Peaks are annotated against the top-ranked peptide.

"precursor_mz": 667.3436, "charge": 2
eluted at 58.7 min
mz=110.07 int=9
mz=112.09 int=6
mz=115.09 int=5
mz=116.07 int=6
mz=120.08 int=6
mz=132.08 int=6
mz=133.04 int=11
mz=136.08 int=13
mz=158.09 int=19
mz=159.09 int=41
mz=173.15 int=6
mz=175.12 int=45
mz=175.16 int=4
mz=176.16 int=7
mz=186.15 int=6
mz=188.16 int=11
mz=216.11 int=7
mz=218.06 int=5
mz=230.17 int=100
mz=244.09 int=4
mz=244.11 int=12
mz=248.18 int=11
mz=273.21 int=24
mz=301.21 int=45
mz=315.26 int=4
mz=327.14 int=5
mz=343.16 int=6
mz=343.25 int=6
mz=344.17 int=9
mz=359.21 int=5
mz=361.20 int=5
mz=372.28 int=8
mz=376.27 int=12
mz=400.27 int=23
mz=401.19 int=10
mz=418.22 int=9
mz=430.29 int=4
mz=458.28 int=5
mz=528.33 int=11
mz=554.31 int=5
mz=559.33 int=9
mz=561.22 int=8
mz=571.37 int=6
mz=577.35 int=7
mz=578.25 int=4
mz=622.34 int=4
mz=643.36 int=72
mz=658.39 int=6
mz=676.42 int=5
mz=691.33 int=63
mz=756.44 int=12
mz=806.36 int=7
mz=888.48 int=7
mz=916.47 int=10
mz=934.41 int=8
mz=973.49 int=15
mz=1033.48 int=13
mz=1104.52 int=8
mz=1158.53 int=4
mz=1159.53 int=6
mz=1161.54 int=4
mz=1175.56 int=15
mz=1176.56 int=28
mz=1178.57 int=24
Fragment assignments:
mz,ion
112.09,imm(R-NH3)
133.04,imm(C(cam))
158.09,y1-NH3
159.09,imm(W)
175.12,y1
216.11,int(GW-CO)
218.06,int(C[Carbamidomethyl]G)
230.17,tag ion
244.09,int(QD)
244.11,int(GW)
273.21,a1
301.21,b1
343.16,int(VQD)
344.17,y2-NH3
361.20,y2
372.28,a2
400.27,b2
401.19,y3-NH3
418.22,y3
528.33,b3
561.22,y4-NH3
578.25,y4
643.36,b4
691.33,y5
756.44,b5
806.36,y6
888.48,a6
916.47,b6
934.41,y7
973.49,b7
1033.48,y8
Rank 1: [TMT6plex]-AVQDLC[Carbamidomethyl]GWR
Match confidence: 0.99
PTMs: a TMT 6/10/11-plex tag on the N-terminus and carbamidomethylation on C6
Formula: C55[13C]4H93N16[15N]O16S
Calculated mass: 1332.6811 Da
Mass error: -6.4 ppm
Explained intensity: 70%
Cleavages seen: 8 of 8
From protein: Protein RCC2 (Rcc2, Q8BK67)
Location: 421-429

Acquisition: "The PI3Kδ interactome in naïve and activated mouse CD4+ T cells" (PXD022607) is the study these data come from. The sample was sourced from Mus musculus. Conditions of this sample: material: CD4+ T cell blasts; extract: streptavidin affinity purification; mixed: p110δ-AviTag vs control pull-down, unstimulated vs TCR-stimulated. The proteins underwent trypsin digestion. Fragment spectra were generated by HCD and measured on Q Exactive Plus.